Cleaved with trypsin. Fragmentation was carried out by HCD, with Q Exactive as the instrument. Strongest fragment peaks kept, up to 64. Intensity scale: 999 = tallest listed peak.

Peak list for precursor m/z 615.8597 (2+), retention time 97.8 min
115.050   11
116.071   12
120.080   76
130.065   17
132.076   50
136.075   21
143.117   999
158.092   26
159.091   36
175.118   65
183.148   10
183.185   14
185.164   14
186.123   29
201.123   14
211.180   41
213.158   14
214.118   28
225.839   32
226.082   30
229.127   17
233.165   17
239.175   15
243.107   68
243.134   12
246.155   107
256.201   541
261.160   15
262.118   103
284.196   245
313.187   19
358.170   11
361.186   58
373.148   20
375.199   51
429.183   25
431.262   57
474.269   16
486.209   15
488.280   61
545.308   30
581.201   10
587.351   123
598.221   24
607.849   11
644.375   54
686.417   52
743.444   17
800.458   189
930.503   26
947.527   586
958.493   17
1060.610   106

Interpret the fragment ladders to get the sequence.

Precursor record: m/z 615.8597 | charge 2+ | neutral mass 1229.705 Da.

y ions read from the C-terminal end; the starting point is water plus a proton (19.018):
y1 175.118: +156.100 = R
y2 246.155: +71.037 = A
y3 375.199: +129.044 = E
y4 488.280: +113.081 = L/I
y5 587.351: +99.071 = V
y6 686.417: +99.066 = V
y7 800.458: +114.041 = N
y8 947.527: +147.069 = F
y9 1060.610: +113.083 = L/I
What is left from the last y ion to MH+: 170.10 = L/I with the terminal +57.02

b-ion ladder, read starting at the N-terminus, from a single proton (1.007):
b(n) 284.196: +283.189 = unidentified residues
b(n) 431.262: +147.066 = F
b(n) 545.308: +114.046 = N
b(n) 644.375: +99.067 = V
b(n) 743.444: +99.069 = V

The assignment is (+57.02)-ILFNVVLEAR, and calculation gives its mass as 1229.713 Da. Note that the steps do not separate L from I.

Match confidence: 85%
Assigned peaks: 120.080 immonium F, 143.117 a1, 158.092 y1-NH3, 175.118 y1, 185.164 int. VL-CO, 186.123 int. NV-CO, 213.158 int. VL, 214.118 int. NV, 229.127 y2-NH3, 233.165 int. LF-CO, 243.134 int. LE, 246.155 y2, 256.201 a2, 261.160 int. LF, 262.118 int. FN, 284.196 b2, 313.187 int. NVV, 358.170 y3-NH3, 361.186 int. FNV, 375.199 y3, 431.262 b3, 474.269 y8++, 488.280 y4, 545.308 b4, 587.351 y5, 644.375 b5, 686.417 y6, 743.444 b6, 800.458 y7, 930.503 y8-NH3, 947.527 y8, 1060.610 y9